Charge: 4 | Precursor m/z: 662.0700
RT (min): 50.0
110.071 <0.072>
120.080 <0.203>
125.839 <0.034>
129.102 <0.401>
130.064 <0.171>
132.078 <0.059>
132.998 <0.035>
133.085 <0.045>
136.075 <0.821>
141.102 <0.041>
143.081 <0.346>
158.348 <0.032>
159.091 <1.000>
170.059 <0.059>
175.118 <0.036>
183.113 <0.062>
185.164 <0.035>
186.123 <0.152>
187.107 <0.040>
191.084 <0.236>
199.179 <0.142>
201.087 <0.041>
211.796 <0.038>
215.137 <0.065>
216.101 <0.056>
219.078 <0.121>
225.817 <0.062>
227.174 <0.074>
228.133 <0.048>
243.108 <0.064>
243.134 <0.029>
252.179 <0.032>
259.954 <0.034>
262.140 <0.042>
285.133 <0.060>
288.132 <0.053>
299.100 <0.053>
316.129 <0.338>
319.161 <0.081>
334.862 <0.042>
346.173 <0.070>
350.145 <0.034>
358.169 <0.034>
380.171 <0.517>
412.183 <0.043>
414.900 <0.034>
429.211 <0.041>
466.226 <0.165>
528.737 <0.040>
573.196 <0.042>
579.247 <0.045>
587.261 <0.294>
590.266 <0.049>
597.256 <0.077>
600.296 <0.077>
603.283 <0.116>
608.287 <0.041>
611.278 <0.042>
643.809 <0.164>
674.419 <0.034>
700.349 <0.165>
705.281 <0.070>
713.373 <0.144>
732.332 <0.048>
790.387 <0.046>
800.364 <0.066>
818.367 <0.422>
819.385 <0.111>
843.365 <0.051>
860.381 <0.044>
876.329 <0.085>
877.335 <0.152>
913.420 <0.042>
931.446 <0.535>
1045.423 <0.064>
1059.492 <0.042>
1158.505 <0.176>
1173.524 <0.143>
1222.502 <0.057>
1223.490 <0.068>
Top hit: SMGGKEDLIWELLNQAQEHFGKD (secure)
PTMs: none
Formula: C116H177N31O38S
Monoisotopic mass: 2644.2592 Da
Precursor error: -3.1 ppm
Matched intensity: 53%
Protein match: Serotransferrin (TF, P02787)
Peak labels: 110.071 (immonium H), 120.080 (immonium F), 159.091 (immonium W), 186.123 (int. GK), 191.084 (a2), 199.179 (int. LI-CO), 215.137 (int. EL-CO), 219.078 (b2), 227.174 (int. LI), 228.133 (int. LN), 243.108 (int. NQ), 243.134 (int. EL), 262.140 (y2), 285.133 (int. HF), 288.132 (int. WE-CO), 316.129 (int. WE), 319.161 (y3), 429.211 (int. IWE), 466.226 (y4), 587.261 (y10²⁺), 590.266 (b6), 603.283 (y5), 643.809 (y11²⁺), 700.349 (y12²⁺), 705.281 (b7), 732.332 (y6), 800.364 (b8-H2O), 818.367 (b8), 843.365 (y7-NH3), 860.381 (y7), 913.420 (y8-H2O), 931.446 (b9), 1059.492 (y9), 1173.524 (y10)

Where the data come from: Derived from Homo sapiens. MS/MS fragmentation: HCD.